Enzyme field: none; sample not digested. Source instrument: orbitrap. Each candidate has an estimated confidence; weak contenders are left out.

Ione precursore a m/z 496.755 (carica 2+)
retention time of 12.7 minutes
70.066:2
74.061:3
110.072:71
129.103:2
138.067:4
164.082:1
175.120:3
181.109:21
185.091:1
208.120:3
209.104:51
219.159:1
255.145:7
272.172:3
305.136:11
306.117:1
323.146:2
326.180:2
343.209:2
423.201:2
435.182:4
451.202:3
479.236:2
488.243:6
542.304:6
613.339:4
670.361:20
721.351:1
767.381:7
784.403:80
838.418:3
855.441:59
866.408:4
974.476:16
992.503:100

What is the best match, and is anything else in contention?
HANGAAQAPR
Probability correct: 99%
Other contenders: -

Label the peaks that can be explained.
{"imm P": 70.066, "imm H": 110.072, "y1": 175.120, "a2": 181.109, "b2": 209.104, "y2-NH3": 255.145, "y2": 272.172, "b3-H2O": 305.136, "b3-NH3": 306.117, "b3": 323.146, "y3-NH3": 326.180, "y3": 343.209, "b5": 451.202, "precursor-NH3^2": 488.243, "y5": 542.304, "y6": 613.339, "y7": 670.361, "y8-NH3": 767.381, "y8": 784.403, "y9-NH3": 838.418, "y9": 855.441, "precursor": 992.503}